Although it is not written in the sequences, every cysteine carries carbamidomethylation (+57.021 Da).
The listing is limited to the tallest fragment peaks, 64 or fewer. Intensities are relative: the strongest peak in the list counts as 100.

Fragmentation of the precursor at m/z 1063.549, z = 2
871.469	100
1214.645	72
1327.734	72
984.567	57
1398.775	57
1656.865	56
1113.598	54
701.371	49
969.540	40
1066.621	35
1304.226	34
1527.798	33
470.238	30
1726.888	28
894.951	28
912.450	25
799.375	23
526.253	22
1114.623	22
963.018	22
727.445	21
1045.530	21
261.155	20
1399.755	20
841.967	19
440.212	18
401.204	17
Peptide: AMPAVEEALTELGLNANVQR
Confidence: 0.90
Modifications: none
Chemical formula: C90H152N26O31S
Share of listed intensity explained: 67%
Bonds covered: 9 of 19
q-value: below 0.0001
Protein match: Desaturase (MXAN_2696, Q1D8W0)
Location: 92-111
Protein's organism: Myxococcus xanthus
Observed mass: 2125.083 Da
Marked peaks: 401.204 int. TELG, 470.238 b5, 526.253 int. PAVEE, 701.371 y6, 799.375 b8, 871.469 y8, 912.450 b9, 984.567 y9, 1113.598 y10, 1214.645 y11, 1327.734 y12, 1398.775 y13, 1527.798 y14, 1656.865 y15

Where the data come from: The sample was prepared from Myxococcus xanthus DK 1622. Peptides were generated by digestion with trypsin. Spectra were recorded on Orbitrap Exploris 480 using HCD fragmentation.